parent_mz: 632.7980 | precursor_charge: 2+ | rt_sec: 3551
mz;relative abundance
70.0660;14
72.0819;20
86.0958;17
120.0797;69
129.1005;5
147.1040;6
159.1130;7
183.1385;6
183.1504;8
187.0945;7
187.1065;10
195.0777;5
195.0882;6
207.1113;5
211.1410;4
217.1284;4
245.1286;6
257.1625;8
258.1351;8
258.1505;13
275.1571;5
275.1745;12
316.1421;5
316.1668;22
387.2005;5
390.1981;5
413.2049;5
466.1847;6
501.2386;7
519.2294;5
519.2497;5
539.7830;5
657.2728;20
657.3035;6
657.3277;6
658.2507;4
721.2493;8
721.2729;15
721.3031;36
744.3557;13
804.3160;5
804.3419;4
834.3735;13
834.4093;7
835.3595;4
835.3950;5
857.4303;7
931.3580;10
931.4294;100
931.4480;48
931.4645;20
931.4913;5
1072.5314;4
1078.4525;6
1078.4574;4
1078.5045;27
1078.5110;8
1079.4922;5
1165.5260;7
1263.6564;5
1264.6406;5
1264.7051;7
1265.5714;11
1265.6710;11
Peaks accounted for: 70.0660 (Imm-P), 72.0819 (Imm-V), 86.0958 (Imm-L/I), 120.0797 (Imm-F), 129.1005 (y1-H2O), 159.1130 (a2), 183.1504 (int(PL-CO)), 187.1065 (b2), 211.1410 (int(PL)), 245.1286 (int(FP)), 257.1625 (y2-H2O), 258.1505 (y2-NH3), 275.1745 (y2), 316.1668 (b3-H2O), 390.1981 (y3), 413.2049 (b4-H2O), 501.2386 (y4-H2O), 519.2497 (y4), 657.2728 (int(PLSDED)), 721.3031 (y6), 834.3735 (y7), 857.4303 (b8-H2O), 931.4294 (y8), 1078.5045 (y9), 1079.4922 (y9 isotope), 1165.5260 (y10)
First choice: VSFPLSDEDQK
ID confidence: 0.99
PTMs: none
Chemical formula: C55H85N13O21
Monoisotopic mass: 1263.5983 Da
Precursor mass error: -13.3 ppm
Bonds covered: 8 of 10
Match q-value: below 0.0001
From protein: Peptide deformylase (def, A5VJ71)
Measured neutral mass: 1263.581 Da

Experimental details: Sample conditions: organism: Lactobacillus reuteri; strain: ATCC 23272; material: cell pellet; time: 60 h growth; medium: MRS broth, anaerobic. Protease for the digest: trypsin. What were the spectra measured on? TripleTOF 5600.